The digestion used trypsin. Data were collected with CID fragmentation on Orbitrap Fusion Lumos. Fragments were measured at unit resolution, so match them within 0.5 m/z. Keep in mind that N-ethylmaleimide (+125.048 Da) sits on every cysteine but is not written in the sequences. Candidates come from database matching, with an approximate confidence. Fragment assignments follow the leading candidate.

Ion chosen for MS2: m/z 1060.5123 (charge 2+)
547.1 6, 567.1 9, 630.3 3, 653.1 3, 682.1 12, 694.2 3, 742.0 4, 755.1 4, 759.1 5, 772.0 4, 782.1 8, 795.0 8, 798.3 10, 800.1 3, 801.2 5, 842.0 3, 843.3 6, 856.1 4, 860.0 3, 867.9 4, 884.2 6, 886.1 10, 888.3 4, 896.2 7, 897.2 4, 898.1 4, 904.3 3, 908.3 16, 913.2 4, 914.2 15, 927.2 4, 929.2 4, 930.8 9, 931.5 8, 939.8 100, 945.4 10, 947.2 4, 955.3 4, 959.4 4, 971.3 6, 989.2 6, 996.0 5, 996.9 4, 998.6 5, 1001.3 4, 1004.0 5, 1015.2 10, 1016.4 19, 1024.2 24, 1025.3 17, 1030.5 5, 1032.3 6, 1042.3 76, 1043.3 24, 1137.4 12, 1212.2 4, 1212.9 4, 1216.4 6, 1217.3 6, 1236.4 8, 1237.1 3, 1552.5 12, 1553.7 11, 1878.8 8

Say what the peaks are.
y5 (567.1) | y6 +D (682.1) | y8 +LL (908.3) | y10 +ND (1137.4) | y11 +V (1236.4) | y14 +SND (1552.5) | y17 +PND (1878.8) | y17(2+) (939.8) | y18(2+) +K (1004.0) | b8 (884.2) | y17-H2O(2+) (930.8) | a9 (955.3) | y14 13C (1553.7)

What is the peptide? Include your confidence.
IKPNDSNDVNDLLDAEGYK (prob. 99%)

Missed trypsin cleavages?
None were missed.

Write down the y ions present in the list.
y5, y6, y8, y10, y11, y14, y17 and y18.

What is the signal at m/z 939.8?
mz=939.8; ion=y17(2+); description=the last 17 residues (PNDSNDVNDLLDAEGYK), charge 2+